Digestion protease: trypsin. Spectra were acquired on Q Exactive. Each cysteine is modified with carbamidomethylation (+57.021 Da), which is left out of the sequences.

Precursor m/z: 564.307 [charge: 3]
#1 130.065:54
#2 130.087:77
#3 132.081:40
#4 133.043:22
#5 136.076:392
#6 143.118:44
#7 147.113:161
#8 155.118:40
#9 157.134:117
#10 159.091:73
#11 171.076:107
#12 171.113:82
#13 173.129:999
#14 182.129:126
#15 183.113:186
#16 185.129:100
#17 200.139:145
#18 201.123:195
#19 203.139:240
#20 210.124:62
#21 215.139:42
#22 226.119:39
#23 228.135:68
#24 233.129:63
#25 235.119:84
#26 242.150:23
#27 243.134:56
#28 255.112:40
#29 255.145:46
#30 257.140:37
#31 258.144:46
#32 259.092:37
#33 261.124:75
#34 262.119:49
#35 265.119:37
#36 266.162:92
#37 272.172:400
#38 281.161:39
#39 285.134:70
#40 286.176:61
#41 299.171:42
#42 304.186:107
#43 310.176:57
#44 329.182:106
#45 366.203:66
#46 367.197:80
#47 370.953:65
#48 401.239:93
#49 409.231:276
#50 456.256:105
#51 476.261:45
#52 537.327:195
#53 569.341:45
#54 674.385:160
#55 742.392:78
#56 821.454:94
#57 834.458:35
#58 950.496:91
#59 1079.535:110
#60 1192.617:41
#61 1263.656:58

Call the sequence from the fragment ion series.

Since the precursor at m/z 564.307 has charge 3+, its neutral mass is 1689.899 Da.

The y ladder begins at 19.018 (water plus a proton) and is read from the C-terminus:
y2 272.172: +253.154 = a gap that fits P + R (order open)
y3 409.231: +137.059 = H
y4 537.327: +128.096 = K
y5 674.385: +137.058 = H
y6 821.454: +147.069 = F
y7 950.496: +129.042 = E
y8 1079.535: +129.039 = E
y9 1192.617: +113.082 = L/I
y10 1263.656: +71.039 = A
Interval from the last y ion to the full peptide (MH+): 427.25 = a gap (residues unknown)

b series, read from the N-terminus, starting from a proton (1.007):
b2 201.123: +200.116 = a gap that fits L/I + S, or T + V (order open)
b3 329.182: +128.059 = Q

Given the precursor mass, the b ion at 329.182 and the y ion at 1263.656 break bonds that are 99.08 apart: V

Putting the steps together: [200.116]QVALEEFHKH[253.154]. This is not a full sequence. L is written for L/I.

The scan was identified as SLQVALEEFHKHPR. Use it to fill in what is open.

The gap of 200.116 is SL, calculated 200.116.
The gap of 253.154 is PR, calculated 253.154.
The whole peptide comes to 1689.895 Da, against 1689.899 measured.

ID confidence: 99%
Fragment ions: 143.118 (int(VA-CO)), 157.134 (int(AL-CO)), 171.113 (int(VA)), 173.129 (a2), 183.113 (b2-H2O), 185.129 (int(AL)), 200.139 (int(QV-CO)), 201.123 (b2), 215.139 (int(LE-CO)), 228.135 (int(QV)), 235.119 (int(HP)), 242.150 (int(LQ)), 243.134 (int(LE)), 255.145 (y2-NH3), 257.140 (int(FH-CO)), 259.092 (int(EE)), 266.162 (int(HK)), 272.172 (y2), 285.134 (int(FH)), 299.171 (int(QVA)), 329.182 (b3), 409.231 (y3), 537.327 (y4), 674.385 (y5), 821.454 (y6), 950.496 (y7), 1079.535 (y8), 1192.617 (y9), 1263.656 (y10)